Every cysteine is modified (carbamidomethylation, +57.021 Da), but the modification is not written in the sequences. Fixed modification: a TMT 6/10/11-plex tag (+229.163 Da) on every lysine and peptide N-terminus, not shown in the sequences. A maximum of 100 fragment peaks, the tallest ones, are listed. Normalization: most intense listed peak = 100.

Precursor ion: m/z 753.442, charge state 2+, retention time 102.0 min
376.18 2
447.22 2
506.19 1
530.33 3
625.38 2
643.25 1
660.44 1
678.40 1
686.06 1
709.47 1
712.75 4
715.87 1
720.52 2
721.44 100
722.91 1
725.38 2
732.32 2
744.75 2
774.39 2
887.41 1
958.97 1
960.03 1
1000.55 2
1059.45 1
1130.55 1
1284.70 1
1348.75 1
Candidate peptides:
* M[Oxidation]ELINNVAK	fairly high
Modifications: oxidation on M1 | Molecular formula: C60[13C]8H118N14[15N]2O19S | Calculated mass: 1504.8689 Da | Intensity explained: 6% | Cleavages seen: 4 of 8 | Protein: ATP synthase F(1) complex catalytic subunit beta, mitochondrial (Atp5f1b, P56480) | Taxon: Mus musculus | Observed mass: 1504.869 Da
Fragment annotation:
ion	m/z
y1	376.18
y2	447.22
b2	506.19
b4	732.32
b7	1059.45
b8	1130.55

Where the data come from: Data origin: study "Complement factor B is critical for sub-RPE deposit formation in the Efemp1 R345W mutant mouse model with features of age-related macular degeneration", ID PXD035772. Sample: Mus musculus. The proteins underwent trypsin digestion. Data were collected with CID fragmentation on Orbitrap Fusion Lumos. Expect fragment mass errors of up to 0.5 m/z.